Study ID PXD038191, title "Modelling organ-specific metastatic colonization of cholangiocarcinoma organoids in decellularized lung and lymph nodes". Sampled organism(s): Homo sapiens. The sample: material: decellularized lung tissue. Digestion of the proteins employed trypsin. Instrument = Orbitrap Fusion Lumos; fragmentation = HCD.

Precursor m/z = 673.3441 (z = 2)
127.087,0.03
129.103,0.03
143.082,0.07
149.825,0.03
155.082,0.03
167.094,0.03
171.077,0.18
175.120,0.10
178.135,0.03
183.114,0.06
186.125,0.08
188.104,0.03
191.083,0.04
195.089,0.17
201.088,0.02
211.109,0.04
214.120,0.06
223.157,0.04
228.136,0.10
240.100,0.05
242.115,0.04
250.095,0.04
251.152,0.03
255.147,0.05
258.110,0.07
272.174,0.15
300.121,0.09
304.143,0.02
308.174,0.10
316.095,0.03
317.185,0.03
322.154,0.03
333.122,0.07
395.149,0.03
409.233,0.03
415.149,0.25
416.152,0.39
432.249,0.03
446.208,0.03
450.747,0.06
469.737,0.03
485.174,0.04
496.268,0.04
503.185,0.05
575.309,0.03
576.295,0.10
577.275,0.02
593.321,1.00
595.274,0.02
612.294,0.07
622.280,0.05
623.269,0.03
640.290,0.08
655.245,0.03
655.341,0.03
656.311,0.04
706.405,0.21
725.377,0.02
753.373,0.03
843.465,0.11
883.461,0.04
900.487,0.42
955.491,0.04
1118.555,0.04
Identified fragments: y1 +R 175.120, y2 +P 272.174, y3 +H 409.233, y4 +S 496.268, y5 +P 593.321, y6 +I 706.405, y7 +H 843.465, y8 +G 900.487, y8^2 450.747, y9 +W(diox) 1118.555, b2 +LN 228.136, b3 +W(diox) 446.208, b5 +GH 640.290, b6 +I 753.373, y2-NH3 255.147, y5-H2O 575.309, y5-NH3 576.295, y8-NH3 883.461, b2-NH3 211.109, b5-H2O 622.280, b5-NH3 623.269, a5 612.294, a6 725.377, int. GH-CO 167.094, int. GH 195.089, int. HI-CO 223.157, int. HI 251.152, int. PSH-H2O 304.143, int. GHI 308.174, int. PSH 322.154, int. NW(diox) 333.122
Potential peptides: {"LNW(diox)GHIPSHPR": "90%"}
Formula: C60H88N20O16 | Calculated monoisotopic mass: 1344.6687 Da | Precursor mass error: +3.7 ppm | Matched intensity: 62% | From protein: Basement membrane-specific heparan sulfate proteoglycan core protein (HSPG2, P98160) | Residues: 442-452 | Species: Homo sapiens | Neutral mass: 1344.674 Da | Residues whose order the peaks leave open: L1-N2